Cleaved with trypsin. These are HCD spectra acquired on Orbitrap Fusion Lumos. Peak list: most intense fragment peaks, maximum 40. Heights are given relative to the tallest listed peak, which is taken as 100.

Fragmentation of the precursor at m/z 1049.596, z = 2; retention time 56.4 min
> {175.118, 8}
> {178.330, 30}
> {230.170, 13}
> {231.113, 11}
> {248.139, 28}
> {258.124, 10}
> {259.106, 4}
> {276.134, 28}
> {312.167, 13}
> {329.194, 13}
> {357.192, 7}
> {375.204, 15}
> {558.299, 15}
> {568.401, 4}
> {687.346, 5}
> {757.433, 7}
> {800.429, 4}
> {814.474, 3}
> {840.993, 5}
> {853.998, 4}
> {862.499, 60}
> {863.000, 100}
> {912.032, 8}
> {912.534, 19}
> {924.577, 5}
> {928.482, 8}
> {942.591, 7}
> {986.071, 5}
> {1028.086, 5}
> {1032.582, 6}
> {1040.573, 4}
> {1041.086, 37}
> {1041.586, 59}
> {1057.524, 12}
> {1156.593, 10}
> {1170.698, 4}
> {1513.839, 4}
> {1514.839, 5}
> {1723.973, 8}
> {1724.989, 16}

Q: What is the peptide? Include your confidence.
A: QFVPIK[+229.1629]VEQIEAGTPGR
Conf.: high, 99%

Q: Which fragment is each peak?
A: y1 = 175.118, cleaved tag = 230.170, a2 = 248.139, b2-18 = 258.124, b2-17 = 259.106, b2 = 276.134, y3-17 = 312.167, y3 = 329.194, b3-18 = 357.192, b3 = 375.204, y6 = 558.299, int(PIK[+229.1629]) = 568.401, y7 = 687.346, y12(2+) = 757.433, y8 = 800.429, y14-17(2+) = 853.998, y14(2+) = 862.499, y14(2+) isotope = 863.000, y15(2+) = 912.032, b6-18 = 924.577, y9 = 928.482, b6 = 942.591, parent-18(2+) = 1040.573, parent-17(2+) = 1041.086, parent-17(2+) isotope = 1041.586, y10 = 1057.524, y11 = 1156.593, b8 = 1170.698, y12 = 1513.839, y12 isotope = 1514.839, y14 = 1723.973, y14 isotope = 1724.989

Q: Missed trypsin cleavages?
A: 1, namely after K6.

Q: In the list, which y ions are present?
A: y1, y3, y6, y7, y8, y9, y10, y11, y12, y14 and y15.

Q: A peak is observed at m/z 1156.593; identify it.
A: The m/z 1156.593 peak is y11, meaning the last 11 residues (VEQIEAGTPGR), charge 1+.